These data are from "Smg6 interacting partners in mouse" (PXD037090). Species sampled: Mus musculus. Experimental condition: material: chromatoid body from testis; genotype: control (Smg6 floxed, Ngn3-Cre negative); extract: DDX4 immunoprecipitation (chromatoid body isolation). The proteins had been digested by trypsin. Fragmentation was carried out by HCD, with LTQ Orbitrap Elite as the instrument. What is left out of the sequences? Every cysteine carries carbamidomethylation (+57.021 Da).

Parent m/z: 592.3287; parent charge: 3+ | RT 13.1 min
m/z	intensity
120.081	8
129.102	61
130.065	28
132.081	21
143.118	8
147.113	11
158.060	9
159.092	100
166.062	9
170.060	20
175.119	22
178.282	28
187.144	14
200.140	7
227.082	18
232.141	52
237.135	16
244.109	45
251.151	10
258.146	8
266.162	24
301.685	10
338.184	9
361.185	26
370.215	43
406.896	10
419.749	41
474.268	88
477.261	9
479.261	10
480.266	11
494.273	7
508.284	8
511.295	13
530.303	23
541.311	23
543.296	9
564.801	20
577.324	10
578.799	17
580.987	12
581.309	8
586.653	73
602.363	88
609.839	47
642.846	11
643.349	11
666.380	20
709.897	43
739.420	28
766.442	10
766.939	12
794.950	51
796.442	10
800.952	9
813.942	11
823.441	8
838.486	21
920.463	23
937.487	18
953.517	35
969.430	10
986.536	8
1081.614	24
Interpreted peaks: 159.09 (imm. W), 602.36 (y5+), 474.27 (y4+), 586.65 (p-NH3+++), 232.14 (y2+), 794.95 (y14++), 609.84 (y10++), 244.11 (b2+), 709.90 (y12++), 370.22 (y6++), 419.75 (y7++), 953.52 (y8+), 739.42 (y6+), 361.19 (y3+), 1081.61 (y9+), 266.16 (HK internal), 530.30 (y14+++), 920.46 (b8-NH3+), 541.31 (y9++), 175.12 (y1+), 838.49 (y7+), 666.38 (y11++), 937.49 (b8+), 578.80 (b10-NH3++), 237.14 (VH internal), 511.30 (y13+++), 766.94 (y13++ M+1), 643.35 (b11-NH3++ M+1), 642.85 (b11-NH3++), 766.44 (y13++), 251.15 (LH internal), 301.69 (y5++), 477.26 (y8++), 338.18 (SLH internal), 258.15 (GLS internal), 494.27 (LHKD internal)
Putative peptide: WGLSLHKDVHKIEGR
How sure: near certain, 99%
Modified residues: none
Calculated monoisotopic mass: 1773.9638 Da
Share of listed intensity explained: 74%
Cleavages seen: 14 of 14
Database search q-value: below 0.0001
From protein: Piwi-like protein 2 (Piwil2, Q8CDG1)
Organism: Mus musculus
Measured neutral mass: 1773.964 Da
Residues the ladder does not order: none